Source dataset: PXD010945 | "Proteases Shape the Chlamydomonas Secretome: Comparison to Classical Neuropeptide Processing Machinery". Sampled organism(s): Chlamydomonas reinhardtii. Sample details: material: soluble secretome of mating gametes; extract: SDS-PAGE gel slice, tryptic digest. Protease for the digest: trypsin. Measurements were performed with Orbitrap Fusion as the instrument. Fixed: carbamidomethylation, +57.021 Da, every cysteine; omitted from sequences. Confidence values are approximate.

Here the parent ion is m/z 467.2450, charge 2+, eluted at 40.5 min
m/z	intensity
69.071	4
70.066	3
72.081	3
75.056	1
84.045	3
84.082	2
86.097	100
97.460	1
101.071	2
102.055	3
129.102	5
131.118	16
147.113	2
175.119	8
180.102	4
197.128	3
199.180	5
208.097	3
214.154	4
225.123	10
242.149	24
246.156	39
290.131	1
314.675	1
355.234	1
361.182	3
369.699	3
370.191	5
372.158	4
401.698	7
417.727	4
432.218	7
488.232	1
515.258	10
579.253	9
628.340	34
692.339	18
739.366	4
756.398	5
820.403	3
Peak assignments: y1 = 175.119 | y2 = 246.156 | y3 = 361.182 | y4 = 432.218 | y5 = 579.253 | y5++ = 290.131 | y6 = 692.339 | y7 = 820.403 | b2 = 242.149 | b3 = 355.234 | y5-CH4SO = 515.258 | y6-CH4SO = 628.340 | y7-CH4SO = 756.398 | y7-H2O++ = 401.698 | b2-NH3 = 225.123 | a2 = 214.154 | Imm-Q-NH3 = 84.045 | Imm-L/I = 86.097 | Imm-Q = 101.071
Interpretation: IQIM(+15.99)ADAR
Posterior probability: 0.99
PTMs: oxidation on M4
Formula: C38H68N12O13S
Calculated mass: 932.4750 Da
Precursor mass error: +0.5 ppm
Explained intensity: 79%
Bond coverage: 7 of 7
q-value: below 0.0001
From protein: Lysine--tRNA ligase (CHLRE_03g160500v5, A8J7C8)
Location: 161-168